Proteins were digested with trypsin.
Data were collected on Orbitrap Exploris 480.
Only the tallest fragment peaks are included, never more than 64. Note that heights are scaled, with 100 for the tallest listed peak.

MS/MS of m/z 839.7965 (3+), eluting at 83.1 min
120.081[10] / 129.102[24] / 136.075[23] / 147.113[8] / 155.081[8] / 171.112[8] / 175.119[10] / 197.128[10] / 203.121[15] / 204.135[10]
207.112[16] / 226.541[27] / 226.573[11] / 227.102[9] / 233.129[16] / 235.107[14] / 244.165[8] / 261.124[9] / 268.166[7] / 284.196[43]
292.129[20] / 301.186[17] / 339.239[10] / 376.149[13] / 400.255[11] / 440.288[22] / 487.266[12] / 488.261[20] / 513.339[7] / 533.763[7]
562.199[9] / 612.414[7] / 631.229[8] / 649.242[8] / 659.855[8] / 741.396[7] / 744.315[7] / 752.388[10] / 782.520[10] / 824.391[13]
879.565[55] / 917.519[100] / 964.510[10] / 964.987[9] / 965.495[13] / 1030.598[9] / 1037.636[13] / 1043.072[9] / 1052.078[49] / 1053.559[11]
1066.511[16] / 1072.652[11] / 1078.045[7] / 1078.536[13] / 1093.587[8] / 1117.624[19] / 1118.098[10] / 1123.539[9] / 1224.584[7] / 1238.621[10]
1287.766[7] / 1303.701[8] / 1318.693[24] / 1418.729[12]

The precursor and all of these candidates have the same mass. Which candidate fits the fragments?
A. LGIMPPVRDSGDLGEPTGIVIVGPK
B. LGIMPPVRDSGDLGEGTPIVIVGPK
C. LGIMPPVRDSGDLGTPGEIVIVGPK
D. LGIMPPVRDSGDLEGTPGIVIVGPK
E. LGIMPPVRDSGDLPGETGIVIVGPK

Answer: D, LGIMPPVRDSGDLEGTPGIVIVGPK.

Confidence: 0.99
Identified fragments:
129.102	y1-H2O
147.113	y1
171.112	b2
244.165	y2
268.166	int. PGI
284.196	b3
301.186	y3
400.255	y4
440.288	y9++
513.339	y5
612.414	y6
782.520	y8
879.565	y9
1037.636	y11
1043.072	y21-H2O++
1052.078	y21++
1238.621	b12